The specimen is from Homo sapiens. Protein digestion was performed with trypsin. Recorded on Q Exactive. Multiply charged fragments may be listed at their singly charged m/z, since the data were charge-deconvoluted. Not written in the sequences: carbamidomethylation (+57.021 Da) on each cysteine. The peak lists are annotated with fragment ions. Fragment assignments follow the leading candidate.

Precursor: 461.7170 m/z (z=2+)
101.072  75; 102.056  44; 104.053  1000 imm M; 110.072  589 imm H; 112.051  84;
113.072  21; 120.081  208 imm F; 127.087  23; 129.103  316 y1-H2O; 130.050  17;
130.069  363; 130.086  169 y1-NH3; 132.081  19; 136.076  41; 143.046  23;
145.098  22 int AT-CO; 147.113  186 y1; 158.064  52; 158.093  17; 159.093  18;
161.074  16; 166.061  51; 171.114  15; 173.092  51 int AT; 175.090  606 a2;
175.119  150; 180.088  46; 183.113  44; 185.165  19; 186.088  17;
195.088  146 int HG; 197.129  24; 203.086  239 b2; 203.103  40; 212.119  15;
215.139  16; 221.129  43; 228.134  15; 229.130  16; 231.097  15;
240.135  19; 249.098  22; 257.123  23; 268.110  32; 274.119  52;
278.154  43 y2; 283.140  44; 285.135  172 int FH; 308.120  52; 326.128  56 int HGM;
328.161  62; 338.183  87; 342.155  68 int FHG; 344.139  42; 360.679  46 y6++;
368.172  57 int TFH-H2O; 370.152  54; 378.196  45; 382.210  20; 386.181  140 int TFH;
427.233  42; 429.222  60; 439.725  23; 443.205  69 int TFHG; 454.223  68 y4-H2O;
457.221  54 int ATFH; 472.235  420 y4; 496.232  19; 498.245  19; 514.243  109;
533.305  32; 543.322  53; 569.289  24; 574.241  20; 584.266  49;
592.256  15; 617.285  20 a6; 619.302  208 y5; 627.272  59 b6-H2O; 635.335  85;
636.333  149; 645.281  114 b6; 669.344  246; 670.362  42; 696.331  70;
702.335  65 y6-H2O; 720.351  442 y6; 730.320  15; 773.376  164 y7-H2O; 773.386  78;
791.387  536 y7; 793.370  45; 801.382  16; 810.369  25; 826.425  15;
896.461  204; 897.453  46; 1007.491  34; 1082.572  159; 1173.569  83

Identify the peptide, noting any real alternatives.
MATFHGMK
Estimated confidence: almost certain, 99%
Lower-ranked matches: none found

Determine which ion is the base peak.
The peak at m/z 104.053 is assigned to imm M, which represents the immonium ion of methionine.

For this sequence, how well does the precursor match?
A theoretical m/z of 461.7173 puts the error at -0.7 ppm.

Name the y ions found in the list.
y1, y2, y4, y5, y6 and y7.

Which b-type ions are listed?
b2 and b6.